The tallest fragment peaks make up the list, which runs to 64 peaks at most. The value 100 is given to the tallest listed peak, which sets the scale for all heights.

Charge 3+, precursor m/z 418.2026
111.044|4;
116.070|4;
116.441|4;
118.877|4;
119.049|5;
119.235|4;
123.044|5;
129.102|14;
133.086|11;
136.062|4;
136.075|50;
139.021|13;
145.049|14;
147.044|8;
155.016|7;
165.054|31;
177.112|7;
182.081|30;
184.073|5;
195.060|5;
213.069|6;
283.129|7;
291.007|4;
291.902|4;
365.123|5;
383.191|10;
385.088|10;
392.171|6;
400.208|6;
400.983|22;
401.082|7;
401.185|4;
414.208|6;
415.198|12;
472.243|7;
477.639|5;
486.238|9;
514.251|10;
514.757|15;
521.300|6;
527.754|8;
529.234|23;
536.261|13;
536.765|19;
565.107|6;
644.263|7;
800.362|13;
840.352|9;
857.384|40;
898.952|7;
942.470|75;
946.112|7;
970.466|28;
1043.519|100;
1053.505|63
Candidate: RQEDDRGITY
Estimated confidence: 0.99
Could also be: nothing close
Formula: C51H81N17O20; Theoretical neutral mass: 1251.5844 Da; Explained intensity: 46%; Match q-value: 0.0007; Species: Homo sapiens; Neutral mass: 1251.586 Da
Peak assignments: 942.470 = a8, 1053.505 = b9-18, 136.075 = imm Y, 857.384 = b7, 182.081 = y1, 970.466 = b8, 529.234 = b4, 800.362 = b6, 536.261 = b9^2, 840.352 = b7-17, 283.129 = y2, 644.263 = b5, 392.171 = b6-17^2, 414.208 = b3

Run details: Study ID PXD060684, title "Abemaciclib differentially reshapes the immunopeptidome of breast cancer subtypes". Sample species: Homo sapiens. Note that the peptides were measured with no protease digestion. Acquired on LTQ FT.